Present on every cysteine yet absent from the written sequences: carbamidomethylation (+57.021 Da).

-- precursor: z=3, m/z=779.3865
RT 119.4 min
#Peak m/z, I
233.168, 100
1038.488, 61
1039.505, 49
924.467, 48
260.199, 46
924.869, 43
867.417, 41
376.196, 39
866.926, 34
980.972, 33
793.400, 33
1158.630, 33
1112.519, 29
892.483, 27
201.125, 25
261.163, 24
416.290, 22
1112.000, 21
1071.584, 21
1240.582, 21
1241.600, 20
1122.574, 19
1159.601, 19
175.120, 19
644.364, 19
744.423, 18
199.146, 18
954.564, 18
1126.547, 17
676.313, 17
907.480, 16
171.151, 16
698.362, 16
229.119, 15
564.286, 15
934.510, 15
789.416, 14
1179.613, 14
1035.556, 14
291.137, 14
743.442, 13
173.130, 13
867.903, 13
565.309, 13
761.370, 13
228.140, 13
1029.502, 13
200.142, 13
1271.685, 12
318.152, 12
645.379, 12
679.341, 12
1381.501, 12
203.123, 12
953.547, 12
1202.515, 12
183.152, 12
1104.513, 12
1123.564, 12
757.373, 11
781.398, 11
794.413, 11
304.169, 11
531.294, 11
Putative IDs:
#1 IFDLDGDECLSHEEFLGVLK (high, 99%)
Modifications: only the fixed ones; Calculated monoisotopic mass: 2335.1042 Da; Bond coverage: 10 of 19; Protein match: Calcium uptake protein 2, mitochondrial (MICU2, Q8IYU8); Precursor neutral mass: 2335.138 Da; Order not shown by the fragments: L4-D5, G6-C9, E13-L16, G17-V18, L19-K20
Matched peaks:
m/z 260.199: y2 +LK
m/z 416.290: y4 +GV
m/z 934.510: y8
m/z 1071.584: y9 +H
m/z 1158.630: y10 +S
m/z 1271.685: y11 +L
m/z 866.926: y15²⁺
m/z 980.972: y17²⁺ +LD
m/z 1038.488: y18²⁺ +D
m/z 1112.000: y19²⁺ +F
m/z 261.163: b2 +IF
m/z 233.168: a2

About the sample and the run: Derived from Homo sapiens. The sample: strain: HK-2; material: cells. Proteins were digested with trypsin. Setup: Q Exactive, HCD.